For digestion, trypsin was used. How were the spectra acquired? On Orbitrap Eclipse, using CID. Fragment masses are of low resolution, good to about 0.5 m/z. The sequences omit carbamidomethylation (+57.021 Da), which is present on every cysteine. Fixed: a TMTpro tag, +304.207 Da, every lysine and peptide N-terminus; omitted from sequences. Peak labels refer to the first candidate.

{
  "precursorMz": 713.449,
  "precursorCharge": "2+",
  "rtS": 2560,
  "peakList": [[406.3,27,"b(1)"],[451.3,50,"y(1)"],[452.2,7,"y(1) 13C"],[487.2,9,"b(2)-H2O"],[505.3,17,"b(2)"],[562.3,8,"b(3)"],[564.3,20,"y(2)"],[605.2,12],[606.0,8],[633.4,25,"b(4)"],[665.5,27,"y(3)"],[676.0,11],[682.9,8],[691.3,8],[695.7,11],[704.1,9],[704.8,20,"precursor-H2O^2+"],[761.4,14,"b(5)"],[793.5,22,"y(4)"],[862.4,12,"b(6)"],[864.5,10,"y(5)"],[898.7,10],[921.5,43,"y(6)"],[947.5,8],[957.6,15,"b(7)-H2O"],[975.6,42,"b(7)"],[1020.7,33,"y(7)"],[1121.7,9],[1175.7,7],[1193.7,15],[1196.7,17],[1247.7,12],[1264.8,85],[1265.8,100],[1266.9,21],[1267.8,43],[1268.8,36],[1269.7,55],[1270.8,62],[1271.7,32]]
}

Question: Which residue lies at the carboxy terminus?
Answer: Lysine, symbol K.

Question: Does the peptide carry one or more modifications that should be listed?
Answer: Modifications to report: none.

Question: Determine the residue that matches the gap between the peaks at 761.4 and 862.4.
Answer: Gap 101.0: threonine (T), residue mass 101.0.

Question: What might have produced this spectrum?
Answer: TVGAQTLK
How sure: high, 99%

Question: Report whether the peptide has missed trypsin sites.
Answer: No, none.